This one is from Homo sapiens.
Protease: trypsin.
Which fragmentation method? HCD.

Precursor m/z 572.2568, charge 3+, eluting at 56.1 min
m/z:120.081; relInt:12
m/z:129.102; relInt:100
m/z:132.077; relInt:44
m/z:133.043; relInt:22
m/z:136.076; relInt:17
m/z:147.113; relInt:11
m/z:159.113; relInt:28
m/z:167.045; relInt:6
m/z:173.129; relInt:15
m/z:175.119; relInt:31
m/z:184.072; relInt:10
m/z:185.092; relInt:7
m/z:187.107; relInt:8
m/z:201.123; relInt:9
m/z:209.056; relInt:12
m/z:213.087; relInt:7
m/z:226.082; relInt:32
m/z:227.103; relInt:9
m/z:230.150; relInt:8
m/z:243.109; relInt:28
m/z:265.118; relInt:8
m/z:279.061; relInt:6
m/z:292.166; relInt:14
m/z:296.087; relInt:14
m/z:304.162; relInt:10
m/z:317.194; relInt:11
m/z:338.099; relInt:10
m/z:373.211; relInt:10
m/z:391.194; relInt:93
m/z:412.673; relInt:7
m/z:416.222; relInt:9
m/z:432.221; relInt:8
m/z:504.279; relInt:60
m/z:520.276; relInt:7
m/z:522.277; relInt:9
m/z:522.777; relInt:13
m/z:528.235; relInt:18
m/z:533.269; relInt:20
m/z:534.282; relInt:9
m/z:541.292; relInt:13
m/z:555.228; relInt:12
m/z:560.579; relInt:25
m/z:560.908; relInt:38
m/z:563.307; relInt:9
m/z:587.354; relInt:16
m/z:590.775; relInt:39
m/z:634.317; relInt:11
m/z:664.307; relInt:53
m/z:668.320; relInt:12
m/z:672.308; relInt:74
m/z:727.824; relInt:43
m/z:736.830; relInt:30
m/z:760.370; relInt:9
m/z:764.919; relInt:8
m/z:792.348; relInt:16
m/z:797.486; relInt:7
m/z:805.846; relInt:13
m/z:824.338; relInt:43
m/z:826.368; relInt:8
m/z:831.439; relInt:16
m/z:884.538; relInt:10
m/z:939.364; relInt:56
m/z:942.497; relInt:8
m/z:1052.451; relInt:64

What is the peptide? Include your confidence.
  NQEYKLDC[+57.0215]C[+57.0215]LSER, probability 99%

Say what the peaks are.
133.043 immonium C(cam) | 136.076 immonium Y | 173.129 internal-LS-CO | 175.119 y1 | 201.123 internal-LS | 226.082 b2-NH3 | 243.109 b2 | 292.166 internal-YK | 304.162 y2 | 391.194 y3 | 412.673 y6^2 | 504.279 y4 | 520.276 internal-YKLD | 590.775 y9^2 | 664.307 y5 | 672.308 y10^2 | 727.824 y11-H2O^2 | 736.830 y11^2 | 792.348 y12-NH3^2 | 824.338 y6 | 939.364 y7 | 1052.451 y8

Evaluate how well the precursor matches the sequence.
The theoretical value, m/z 572.2556, yields a relative error of +2.0 ppm.

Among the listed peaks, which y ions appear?
y1, y2, y3, y4, y5, y6, y7, y8, y9, y10 and y11.